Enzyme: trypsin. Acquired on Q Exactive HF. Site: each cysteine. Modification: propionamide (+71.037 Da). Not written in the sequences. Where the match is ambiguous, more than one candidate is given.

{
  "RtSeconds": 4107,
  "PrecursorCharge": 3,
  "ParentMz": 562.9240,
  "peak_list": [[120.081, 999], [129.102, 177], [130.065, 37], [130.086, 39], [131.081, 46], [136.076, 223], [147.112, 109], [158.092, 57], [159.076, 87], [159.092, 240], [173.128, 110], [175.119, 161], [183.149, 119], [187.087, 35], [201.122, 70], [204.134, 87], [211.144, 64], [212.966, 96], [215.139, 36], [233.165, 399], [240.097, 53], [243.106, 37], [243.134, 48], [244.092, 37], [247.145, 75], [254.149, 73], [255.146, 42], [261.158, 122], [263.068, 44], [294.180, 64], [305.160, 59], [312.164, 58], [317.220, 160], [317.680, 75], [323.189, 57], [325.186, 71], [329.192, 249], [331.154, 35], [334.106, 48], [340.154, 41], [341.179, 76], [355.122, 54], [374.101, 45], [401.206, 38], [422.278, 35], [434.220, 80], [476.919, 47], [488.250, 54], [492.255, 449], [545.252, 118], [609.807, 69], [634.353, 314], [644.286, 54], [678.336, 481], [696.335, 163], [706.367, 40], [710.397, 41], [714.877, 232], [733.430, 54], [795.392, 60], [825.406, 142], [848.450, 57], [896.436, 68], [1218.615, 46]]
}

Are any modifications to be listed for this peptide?
Yes, it bears oxidation on M7.

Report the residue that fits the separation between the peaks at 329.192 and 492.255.
The two peaks differ by 163.063; this matches tyrosine (Y), residue mass 163.063.

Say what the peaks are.
ion	m/z
y1	175.119
y3	329.192
y4	492.255
y5	678.336
y6	825.406
y7	896.436
b2	159.076
b4	401.206
b6	644.286
y1-NH3	158.092
y2-NH3	255.146
y3-NH3	312.164
y5-NH3²⁺	331.154
b3-H2O	254.149
a2	131.081
int. SL-CO	173.128
int. SL	201.122
int. LE-CO	215.139
int. LE	243.134
int. QD	244.092
int. DM[Oxidation]	263.068
int. DM[Oxidation]A	334.106
imm F	120.081
imm Y	136.076
imm W	159.092

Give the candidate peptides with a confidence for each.
ASLEQDM[Oxidation]AFWYGPR
Conf.: 99%
Further peaks fit a co-eluting peptide: LFPLNQQDVPDKFK [z=3] - y1 147.112, b2 261.158, y2 294.180, y3 422.278, y5 634.353, y7 848.450, y10 1218.615